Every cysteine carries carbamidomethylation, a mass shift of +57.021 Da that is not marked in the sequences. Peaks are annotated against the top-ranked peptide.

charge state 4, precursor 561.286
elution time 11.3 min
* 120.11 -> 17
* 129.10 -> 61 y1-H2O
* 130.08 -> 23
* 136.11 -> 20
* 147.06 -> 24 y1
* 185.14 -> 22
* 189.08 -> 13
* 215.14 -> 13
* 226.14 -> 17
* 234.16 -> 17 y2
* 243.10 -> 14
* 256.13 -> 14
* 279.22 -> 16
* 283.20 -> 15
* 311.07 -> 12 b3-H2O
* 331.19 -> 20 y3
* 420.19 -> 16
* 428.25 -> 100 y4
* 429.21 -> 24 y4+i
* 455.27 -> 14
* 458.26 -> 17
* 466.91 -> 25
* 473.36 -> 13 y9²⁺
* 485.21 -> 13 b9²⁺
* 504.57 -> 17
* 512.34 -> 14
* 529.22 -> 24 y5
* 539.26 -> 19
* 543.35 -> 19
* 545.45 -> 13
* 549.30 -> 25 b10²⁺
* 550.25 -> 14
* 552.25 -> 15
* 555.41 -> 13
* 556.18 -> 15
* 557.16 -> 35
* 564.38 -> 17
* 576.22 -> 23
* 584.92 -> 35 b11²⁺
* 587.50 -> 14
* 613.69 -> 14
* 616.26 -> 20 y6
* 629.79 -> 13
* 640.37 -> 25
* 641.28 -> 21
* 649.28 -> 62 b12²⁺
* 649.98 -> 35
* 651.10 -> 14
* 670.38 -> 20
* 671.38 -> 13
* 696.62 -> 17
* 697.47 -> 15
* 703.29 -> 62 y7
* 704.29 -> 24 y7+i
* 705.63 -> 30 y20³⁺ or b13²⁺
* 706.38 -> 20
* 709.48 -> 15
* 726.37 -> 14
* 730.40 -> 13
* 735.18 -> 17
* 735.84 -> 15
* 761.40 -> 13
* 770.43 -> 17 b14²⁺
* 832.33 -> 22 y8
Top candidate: KAEDAKPQTQAELESSTPPSK (confidence 99%)
Modified residues: none
Chemical formula: C94H156N26O37
Theoretical neutral mass: 2241.1125 Da
Intensity explained: 44%
Source protein: Protein suppressor of sable (su(sable), P22293)

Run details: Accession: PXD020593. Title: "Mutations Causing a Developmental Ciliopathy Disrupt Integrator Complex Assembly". The study covers Drosophila melanogaster and Homo sapiens. Cleaved with trypsin. Spectra from Orbitrap Fusion. Fragments were measured at unit resolution, so match them within 0.5 m/z.